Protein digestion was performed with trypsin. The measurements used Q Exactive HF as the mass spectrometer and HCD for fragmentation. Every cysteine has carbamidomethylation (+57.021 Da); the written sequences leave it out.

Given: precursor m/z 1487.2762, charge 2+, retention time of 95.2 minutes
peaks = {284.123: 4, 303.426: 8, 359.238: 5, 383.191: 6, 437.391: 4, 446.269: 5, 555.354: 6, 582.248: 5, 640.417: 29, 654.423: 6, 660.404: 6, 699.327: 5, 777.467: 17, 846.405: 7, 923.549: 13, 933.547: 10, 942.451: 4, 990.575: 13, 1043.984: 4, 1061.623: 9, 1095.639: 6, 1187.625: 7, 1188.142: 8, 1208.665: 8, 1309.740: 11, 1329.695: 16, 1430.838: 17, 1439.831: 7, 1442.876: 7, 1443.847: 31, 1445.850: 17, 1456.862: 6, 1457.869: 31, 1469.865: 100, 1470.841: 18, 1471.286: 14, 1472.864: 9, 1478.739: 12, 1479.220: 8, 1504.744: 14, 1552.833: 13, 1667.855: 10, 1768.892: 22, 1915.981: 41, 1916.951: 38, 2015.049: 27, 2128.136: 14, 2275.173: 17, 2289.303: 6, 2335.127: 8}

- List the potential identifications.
  TNTPADVFIVFTDNETFAGGVHPAIALR
P(correct): 0.90
Other possibilities: none

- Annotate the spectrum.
  m/z 1915.981: y18
m/z 640.417: y6
m/z 2015.049: y19
m/z 1768.892: y17
m/z 777.467: y7
m/z 2275.173: y21
m/z 2128.136: y20
m/z 990.575: y10
m/z 1552.833: y15
m/z 1478.739: prec-NH3++
m/z 1309.740: y13
m/z 1667.855: y16
m/z 933.547: y9
m/z 1061.623: y11
m/z 846.405: b8
m/z 1187.625: y22++
m/z 383.191: int. PADV
m/z 359.238: y3
m/z 582.248: b6-H2O
m/z 699.327: b7
m/z 284.123: int. PAD
m/z 942.451: b9-NH3

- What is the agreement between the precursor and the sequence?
  Calc. m/z 1487.2589, error +11.6 ppm.